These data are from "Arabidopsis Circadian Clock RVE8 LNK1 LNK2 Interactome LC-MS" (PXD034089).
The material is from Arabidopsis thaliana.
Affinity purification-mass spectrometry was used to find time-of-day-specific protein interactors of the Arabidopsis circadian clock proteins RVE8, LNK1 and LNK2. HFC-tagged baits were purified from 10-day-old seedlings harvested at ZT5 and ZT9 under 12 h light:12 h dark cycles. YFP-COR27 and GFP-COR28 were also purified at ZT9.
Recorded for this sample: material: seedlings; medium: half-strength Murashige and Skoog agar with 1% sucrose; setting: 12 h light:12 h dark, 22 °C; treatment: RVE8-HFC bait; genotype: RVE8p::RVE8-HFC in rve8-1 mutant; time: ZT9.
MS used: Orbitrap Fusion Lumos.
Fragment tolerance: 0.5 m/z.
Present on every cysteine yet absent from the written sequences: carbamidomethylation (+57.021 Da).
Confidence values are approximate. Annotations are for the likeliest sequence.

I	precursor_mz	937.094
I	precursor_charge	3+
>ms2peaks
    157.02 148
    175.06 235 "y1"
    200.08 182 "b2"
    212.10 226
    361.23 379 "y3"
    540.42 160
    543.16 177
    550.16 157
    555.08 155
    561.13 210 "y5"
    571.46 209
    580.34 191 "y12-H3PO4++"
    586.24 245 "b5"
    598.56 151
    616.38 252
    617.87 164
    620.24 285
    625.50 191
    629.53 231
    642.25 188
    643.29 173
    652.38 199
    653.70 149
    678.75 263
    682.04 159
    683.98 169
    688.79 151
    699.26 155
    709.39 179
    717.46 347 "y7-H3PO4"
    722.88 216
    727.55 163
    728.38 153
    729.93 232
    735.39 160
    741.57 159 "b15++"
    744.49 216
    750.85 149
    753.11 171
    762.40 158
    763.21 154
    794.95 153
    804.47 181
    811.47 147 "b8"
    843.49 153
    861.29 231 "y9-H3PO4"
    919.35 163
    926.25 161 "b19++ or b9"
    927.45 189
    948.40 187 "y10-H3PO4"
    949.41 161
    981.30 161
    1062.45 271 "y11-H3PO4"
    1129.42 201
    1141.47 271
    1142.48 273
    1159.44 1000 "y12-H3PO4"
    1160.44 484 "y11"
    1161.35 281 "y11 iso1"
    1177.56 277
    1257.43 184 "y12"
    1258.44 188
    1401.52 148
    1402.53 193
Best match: AQKEEGPADSLALGNAPNSGSSS[Phospho]TVGER - 45% / AQKEEGPADSLALGNAPNSGS[Phospho]SSTVGER - 35% / AQKEEGPADSLALGNAPNSGSSST[Phospho]VGER - 10% / AQKEEGPADSLALGNAPNSGSS[Phospho]STVGER - 10%
These differ only in where the modification sits.
Protein match: Protein LNK2 (LNK2, F4JCX9); Observed mass: 2808.260 Da